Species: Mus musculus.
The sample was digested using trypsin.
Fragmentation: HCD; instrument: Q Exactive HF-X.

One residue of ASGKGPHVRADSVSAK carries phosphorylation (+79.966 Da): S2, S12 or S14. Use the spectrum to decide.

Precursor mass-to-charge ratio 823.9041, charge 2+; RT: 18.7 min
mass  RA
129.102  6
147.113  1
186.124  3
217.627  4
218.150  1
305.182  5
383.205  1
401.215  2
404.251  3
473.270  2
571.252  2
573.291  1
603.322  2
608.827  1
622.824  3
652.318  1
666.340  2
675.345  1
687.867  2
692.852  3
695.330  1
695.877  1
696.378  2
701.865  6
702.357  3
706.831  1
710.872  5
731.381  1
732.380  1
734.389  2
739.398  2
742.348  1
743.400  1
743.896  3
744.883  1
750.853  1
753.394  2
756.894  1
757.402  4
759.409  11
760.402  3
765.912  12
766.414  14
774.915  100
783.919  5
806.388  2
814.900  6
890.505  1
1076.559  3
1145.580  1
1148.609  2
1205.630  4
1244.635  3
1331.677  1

Judged by y3 at 305.182 and y4 at 404.251, the fit is to S12 and not to S14. Checked against b5 at 401.215, y5 at 571.252 and b11 at 1076.559: S12 fits, no fit for S2. The residue carrying it is S12: ASGKGPHVRADS[Phospho]VSAK.

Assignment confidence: 0.99
Fragment matches: 129.10 y1-H2O; 147.11 y1; 186.12 internal GK; 218.15 y2; 305.18 y3; 383.21 b5-H2O; 401.22 b5; 404.25 y4; 473.27 y5-H3PO4; 571.25 y5; 573.29 b12-H3PO4²⁺; 603.32 y12-H3PO4²⁺; 622.82 b13-H3PO4²⁺; 652.32 y12²⁺; 666.34 b14-H3PO4²⁺; 695.88 y14-H3PO4²⁺; 701.87 b15-H3PO4²⁺; 706.83 b14-NH3²⁺; 734.39 b8; 739.40 y15-H3PO4²⁺; 742.35 b15-NH3²⁺; 744.88 y14²⁺; 750.85 b15²⁺; 774.92 p-H3PO4²⁺; 814.90 p-H2O²⁺; 890.51 b9; 1076.56 b11; 1145.58 b12-H3PO4; 1148.61 y11-H3PO4; 1205.63 y12-H3PO4; 1244.64 b13-H3PO4; 1331.68 b14-H3PO4